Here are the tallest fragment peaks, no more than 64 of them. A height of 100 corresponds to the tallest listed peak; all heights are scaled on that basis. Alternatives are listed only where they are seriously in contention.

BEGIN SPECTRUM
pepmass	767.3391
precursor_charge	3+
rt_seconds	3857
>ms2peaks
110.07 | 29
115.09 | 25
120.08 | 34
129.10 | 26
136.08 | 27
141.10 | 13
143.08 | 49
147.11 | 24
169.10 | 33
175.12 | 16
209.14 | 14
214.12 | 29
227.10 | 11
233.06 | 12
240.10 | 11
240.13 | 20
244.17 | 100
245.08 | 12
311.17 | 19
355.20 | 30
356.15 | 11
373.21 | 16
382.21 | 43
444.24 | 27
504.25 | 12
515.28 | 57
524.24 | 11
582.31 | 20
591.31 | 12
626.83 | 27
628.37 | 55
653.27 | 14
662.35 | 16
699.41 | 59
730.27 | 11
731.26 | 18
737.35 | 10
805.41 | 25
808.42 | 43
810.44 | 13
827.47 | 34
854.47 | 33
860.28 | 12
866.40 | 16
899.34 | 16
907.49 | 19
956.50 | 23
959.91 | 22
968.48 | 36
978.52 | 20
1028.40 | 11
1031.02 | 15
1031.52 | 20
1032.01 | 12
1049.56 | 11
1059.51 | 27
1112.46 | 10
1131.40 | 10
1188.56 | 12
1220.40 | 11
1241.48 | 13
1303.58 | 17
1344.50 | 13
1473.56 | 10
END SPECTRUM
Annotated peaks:
| m/z | ion |
|---|---|
| 147.11 | y(1) |
| 244.17 | y(2) |
| 373.21 | y(3) |
| 444.24 | y(4) |
| 515.28 | y(5) |
| 628.37 | y(6) |
| 699.41 | y(7) |
| 827.47 | y(8) |
| 956.50 | y(9) |
| 1059.51 | y(10) |
| 1188.56 | y(11) |
| 1303.58 | y(12) |
| 959.91 | y(17)(2+) |
| 143.08 | b(2) |
| 214.12 | b(3) |
| 311.17 | b(4) |
| 382.21 | b(5) |
| 737.35 | b(8) |
| 866.40 | b(9) |
| 1112.46 | b(11) |
| 1344.50 | b(13) |
| 1473.56 | b(14) |
| 129.10 | y(1)-H2O |
| 355.20 | y(3)-H2O |
| 810.44 | y(8)-NH3 |
| 115.09 | a(2) |
| 141.10 | AP-CO internal |
| 169.10 | AP internal |
| 227.10 | PE internal |
| 233.06 | EC internal |
| 240.13 | AAP internal |
| 245.08 | DE internal |
| 356.15 | PEE internal |
| 524.24 | PAPEE internal |
| 731.26 | PEEEMD internal |
Best match: AAAPAPEEEMDECEQALAAEPK (confidence 0.99)
Modifications: none
Precursor error: -1.3 ppm
Explained intensity: 62%
Cleavages seen: 18 of 21
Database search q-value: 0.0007
Observed mass: 2298.995 Da

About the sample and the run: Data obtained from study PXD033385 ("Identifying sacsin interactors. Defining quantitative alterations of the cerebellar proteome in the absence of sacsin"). Organisms in this study: Homo sapiens and Mus musculus. Recorded for this sample: strain: C57BL/6; material: cerebellum; genotype: wild type; extract: whole tissue lysate (8 M urea); method: Orbitrap Exploris 480. Proteolysis was carried out with trypsin. Which fragmentation method? HCD.